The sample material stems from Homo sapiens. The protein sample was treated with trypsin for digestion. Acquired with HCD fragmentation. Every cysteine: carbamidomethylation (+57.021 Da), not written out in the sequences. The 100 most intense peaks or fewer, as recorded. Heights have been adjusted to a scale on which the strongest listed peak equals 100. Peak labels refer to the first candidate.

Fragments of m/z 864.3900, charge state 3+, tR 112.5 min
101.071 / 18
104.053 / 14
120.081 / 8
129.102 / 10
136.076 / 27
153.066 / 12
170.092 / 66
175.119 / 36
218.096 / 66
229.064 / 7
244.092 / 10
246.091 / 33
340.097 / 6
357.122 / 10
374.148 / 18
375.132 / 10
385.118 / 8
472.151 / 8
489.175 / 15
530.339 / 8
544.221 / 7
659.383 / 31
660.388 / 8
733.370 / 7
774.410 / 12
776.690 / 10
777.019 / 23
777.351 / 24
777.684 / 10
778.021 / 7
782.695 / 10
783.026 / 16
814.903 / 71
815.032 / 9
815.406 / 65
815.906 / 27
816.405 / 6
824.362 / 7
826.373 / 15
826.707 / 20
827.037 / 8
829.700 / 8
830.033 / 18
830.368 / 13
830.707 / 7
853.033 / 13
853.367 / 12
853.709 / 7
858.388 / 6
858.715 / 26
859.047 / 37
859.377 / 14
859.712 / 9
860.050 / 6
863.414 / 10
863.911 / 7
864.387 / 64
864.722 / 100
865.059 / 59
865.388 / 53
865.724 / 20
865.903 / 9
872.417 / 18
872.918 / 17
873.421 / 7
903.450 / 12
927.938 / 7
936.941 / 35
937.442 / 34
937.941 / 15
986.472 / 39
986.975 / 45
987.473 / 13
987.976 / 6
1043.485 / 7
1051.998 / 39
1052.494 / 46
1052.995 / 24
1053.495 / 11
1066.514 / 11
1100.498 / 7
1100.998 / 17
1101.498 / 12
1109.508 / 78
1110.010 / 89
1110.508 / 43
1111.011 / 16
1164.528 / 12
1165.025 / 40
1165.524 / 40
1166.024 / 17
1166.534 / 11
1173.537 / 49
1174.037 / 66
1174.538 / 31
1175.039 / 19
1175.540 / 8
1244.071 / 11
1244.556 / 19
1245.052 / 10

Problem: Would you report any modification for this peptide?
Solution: Yes. Present: deamidation on N11.

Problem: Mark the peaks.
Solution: imm Q 101.07; imm M 104.05; imm Y 136.08; y1 175.12; a2 218.10; b2-NH3 229.06; int. QD 244.09; b2 246.09; b3-NH3 357.12; b3 374.15; int. MQD 375.13; b4-NH3 472.15; b4 489.18; y4 530.34; y5 659.38; y5 isotope 660.39; y11++ 733.37; y6 774.41; y18+++ 782.70; y18+++ isotope 783.03; y12++ 814.90; y12++ isotope 815.41; y12++ 2nd isotope 815.91; y12++ 3rd isotope 816.41; y19+++ 826.37; y19+++ isotope 826.71; y19+++ 2nd isotope 827.04; precursor-H2O+++ 858.39; precursor-NH3+++ 858.72; precursor-NH3+++ isotope 859.05; precursor-NH3+++ 2nd isotope 859.38; precursor-NH3+++ 3rd isotope 859.71; precursor+++ 864.39; precursor+++ isotope 864.72; precursor+++ 2nd isotope 865.06; precursor+++ 3rd isotope 865.39; y13++ 872.42; y13++ isotope 872.92; y13++ 2nd isotope 873.42; y7 903.45; y14-H2O++ 927.94; y14++ 936.94; y14++ isotope 937.44; y14++ 2nd isotope 937.94; y15++ 986.47; y15++ isotope 986.98; y15++ 2nd isotope 987.47; y15++ 3rd isotope 987.98; y16-NH3++ 1043.49; y16++ 1052.00; y16++ isotope 1052.49; y16++ 2nd isotope 1053.00; y16++ 3rd isotope 1053.50; y8 1066.51; y17-H2O++ 1100.50; y17-NH3++ 1101.00; y17-NH3++ isotope 1101.50; y17++ 1109.51; y17++ isotope 1110.01; y17++ 2nd isotope 1110.51; y17++ 3rd isotope 1111.01; y18-H2O++ 1164.53; y18-NH3++ 1165.03; y18-NH3++ isotope 1165.52; y18-NH3++ 2nd isotope 1166.02; y18-NH3++ 3rd isotope 1166.53; y18++ 1173.54; y18++ isotope 1174.04; y18++ 2nd isotope 1174.54; y18++ 3rd isotope 1175.04

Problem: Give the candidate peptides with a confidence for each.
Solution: NMQDMVEDYRN(+0.98)KYEDEINKR (near certain, 99%)